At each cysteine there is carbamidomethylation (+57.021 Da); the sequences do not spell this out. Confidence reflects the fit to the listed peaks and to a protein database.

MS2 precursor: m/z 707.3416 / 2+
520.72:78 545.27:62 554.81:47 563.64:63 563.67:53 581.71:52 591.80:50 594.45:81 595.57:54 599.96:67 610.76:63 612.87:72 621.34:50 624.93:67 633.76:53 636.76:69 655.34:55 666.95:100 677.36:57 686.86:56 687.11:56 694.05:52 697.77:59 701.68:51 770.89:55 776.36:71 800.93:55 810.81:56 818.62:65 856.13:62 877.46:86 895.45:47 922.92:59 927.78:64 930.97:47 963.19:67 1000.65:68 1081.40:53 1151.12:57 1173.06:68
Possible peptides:
#1 EK(+8)GSFSDTGLGDGK(+8) [0.50]
Observed mass: 1412.669 Da
Peaks accounted for: y7 655.34

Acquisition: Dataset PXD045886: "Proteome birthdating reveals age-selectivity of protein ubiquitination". Sample: Homo sapiens. Recorded for this sample: treatment: vehicle (DMSO). Proteolysis was carried out with trypsin. Run on Orbitrap Fusion Lumos, fragmented with HCD.